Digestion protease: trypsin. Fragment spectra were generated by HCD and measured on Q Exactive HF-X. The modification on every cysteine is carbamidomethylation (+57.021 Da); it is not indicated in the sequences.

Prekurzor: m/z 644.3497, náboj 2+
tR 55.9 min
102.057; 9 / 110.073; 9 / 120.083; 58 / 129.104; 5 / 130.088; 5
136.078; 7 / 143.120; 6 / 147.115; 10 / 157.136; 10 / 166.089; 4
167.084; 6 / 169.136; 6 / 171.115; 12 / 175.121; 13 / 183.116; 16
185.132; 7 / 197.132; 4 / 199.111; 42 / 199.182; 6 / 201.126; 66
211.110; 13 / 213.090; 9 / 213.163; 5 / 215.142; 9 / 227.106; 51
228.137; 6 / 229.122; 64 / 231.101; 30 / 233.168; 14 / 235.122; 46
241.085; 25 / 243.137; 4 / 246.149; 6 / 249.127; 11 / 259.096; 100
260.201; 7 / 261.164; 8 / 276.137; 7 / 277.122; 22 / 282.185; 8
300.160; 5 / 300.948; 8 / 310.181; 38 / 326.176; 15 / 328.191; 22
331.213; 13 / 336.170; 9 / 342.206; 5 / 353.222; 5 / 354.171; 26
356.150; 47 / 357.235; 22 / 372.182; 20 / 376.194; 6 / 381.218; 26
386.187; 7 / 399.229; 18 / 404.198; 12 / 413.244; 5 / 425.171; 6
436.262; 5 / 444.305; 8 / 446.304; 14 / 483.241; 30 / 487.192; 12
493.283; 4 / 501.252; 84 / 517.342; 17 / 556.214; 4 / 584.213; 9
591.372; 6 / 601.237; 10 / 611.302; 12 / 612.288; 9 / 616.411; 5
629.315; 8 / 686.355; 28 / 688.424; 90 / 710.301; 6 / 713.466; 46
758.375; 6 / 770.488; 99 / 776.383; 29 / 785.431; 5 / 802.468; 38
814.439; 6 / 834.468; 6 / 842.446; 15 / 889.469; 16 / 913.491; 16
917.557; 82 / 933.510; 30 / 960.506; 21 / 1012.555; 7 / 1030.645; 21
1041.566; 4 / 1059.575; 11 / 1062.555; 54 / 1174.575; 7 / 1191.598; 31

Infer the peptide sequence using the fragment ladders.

The 2+ precursor at m/z 644.3497 corresponds to a neutral mass of 1286.685 Da.

Reading the y ions from the C-terminus, with water plus a proton (19.018) as the start:
y1 166.089: +147.071 = F
y3 404.198: +238.109 = possibly H + T (order not shown)
y4 501.252: +97.054 = P
y5 629.315: +128.063 = Q
y6 776.383: +147.068 = F
y7 889.469: +113.086 = L/I
y8 960.506: +71.037 = A
y9 1059.575: +99.069 = V
Between the last y ion and the whole peptide (MH+): 228.12 = possibly D + L/I, or E + V (order not shown)

b series, read from the N-terminus, beginning at a proton (1.007):
b2 229.122: +228.115 = possibly D + L/I, or E + V (order not shown)
b3 328.191: +99.069 = V
b4 399.229: +71.038 = A

Combined: (228.115 Da)VALFQP(238.109 Da)F. These steps give only the mass of each gap. Any L could be I.

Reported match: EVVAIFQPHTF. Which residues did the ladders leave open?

EV accounts for the 228.115 gap (calc. 228.111).
HT accounts for the 238.109 gap (calc. 238.107).
Total: 1286.666 Da calculated, 1286.685 Da from the precursor.

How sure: high
Peak labels:
| m/z | ion |
|---|---|
| 102.057 | a1 |
| 110.073 | immonium H |
| 120.083 | immonium F |
| 166.089 | y1 |
| 201.126 | a2 |
| 211.110 | b2-H2O |
| 229.122 | b2 |
| 249.127 | y2-H2O |
| 310.181 | b3-H2O |
| 328.191 | b3 |
| 336.170 | internal PHT |
| 381.218 | b4-H2O |
| 386.187 | y3-H2O |
| 399.229 | b4 |
| 404.198 | y3 |
| 483.241 | y4-H2O |
| 501.252 | y4 |
| 611.302 | y5-H2O |
| 612.288 | y5-NH3 |
| 629.315 | y5 |
| 758.375 | y6-H2O |
| 776.383 | y6 |
| 889.469 | y7 |
| 960.506 | y8 |
| 1041.566 | y9-H2O |
| 1059.575 | y9 |